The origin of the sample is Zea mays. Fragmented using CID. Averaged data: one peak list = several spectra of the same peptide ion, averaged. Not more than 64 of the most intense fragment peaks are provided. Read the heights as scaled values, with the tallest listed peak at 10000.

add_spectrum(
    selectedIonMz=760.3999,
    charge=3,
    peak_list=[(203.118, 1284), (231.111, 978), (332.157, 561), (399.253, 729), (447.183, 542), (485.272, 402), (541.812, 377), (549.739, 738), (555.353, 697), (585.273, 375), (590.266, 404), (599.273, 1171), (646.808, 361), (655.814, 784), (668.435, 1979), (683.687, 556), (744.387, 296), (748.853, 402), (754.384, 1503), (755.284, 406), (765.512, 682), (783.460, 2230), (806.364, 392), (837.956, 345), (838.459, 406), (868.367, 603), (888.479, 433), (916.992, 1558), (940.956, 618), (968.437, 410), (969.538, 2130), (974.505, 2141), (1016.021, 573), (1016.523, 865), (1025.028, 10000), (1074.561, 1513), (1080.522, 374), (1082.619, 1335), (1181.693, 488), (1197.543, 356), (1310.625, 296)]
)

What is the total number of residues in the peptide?
20 residues in total.

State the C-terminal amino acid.
It is leucine or isoleucine (L/I).

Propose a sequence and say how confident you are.
MVTDGTENHLVLWDLRPLGL (0.99)

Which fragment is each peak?
203.118	a2
231.111	b2
332.157	b3
399.253	y4
447.183	b4
485.272	y8++
541.812	y9++
549.739	b10++
555.353	y5
590.266	b11-H2O++
599.273	b11++
646.808	b12-H2O++
655.814	b12++
668.435	y6
683.687	y18+++
748.853	b13++
754.384	precursor-H2O+++
783.460	y7
806.364	b14++
837.956	y14++
838.459	y14++ M+1
888.479	y15++
916.992	y16++
940.956	b16++
969.538	y8
974.505	y17++
1016.021	y18-H2O++
1016.523	y18-NH3++
1025.028	y18++
1082.619	y9
1181.693	y10
1197.543	b11
1310.625	b12